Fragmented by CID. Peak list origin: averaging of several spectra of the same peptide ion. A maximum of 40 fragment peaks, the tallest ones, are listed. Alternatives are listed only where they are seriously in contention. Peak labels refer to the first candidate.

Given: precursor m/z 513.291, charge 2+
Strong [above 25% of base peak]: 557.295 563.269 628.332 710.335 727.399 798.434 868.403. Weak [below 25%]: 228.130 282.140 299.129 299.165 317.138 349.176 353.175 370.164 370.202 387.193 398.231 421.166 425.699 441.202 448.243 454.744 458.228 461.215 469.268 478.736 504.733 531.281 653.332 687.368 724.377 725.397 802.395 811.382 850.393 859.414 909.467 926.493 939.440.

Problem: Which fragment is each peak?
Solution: 798.434 y8; 628.332 y6; 727.399 y7; 557.295 y5; 458.228 y4; 299.165 b3; 909.467 y9-17; 228.130 b2; 454.744 y9-18^2; 387.193 y3; 370.164 y3-17; 926.493 y9; 441.202 y4-17; 398.231 b4; 469.268 b5; 282.140 b3-17; 370.202 QAVA internal

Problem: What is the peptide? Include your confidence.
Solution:
- VQAVAVAPDR (confident, 99%)

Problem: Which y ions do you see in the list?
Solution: y3, y4, y5, y6, y7, y8 and y9.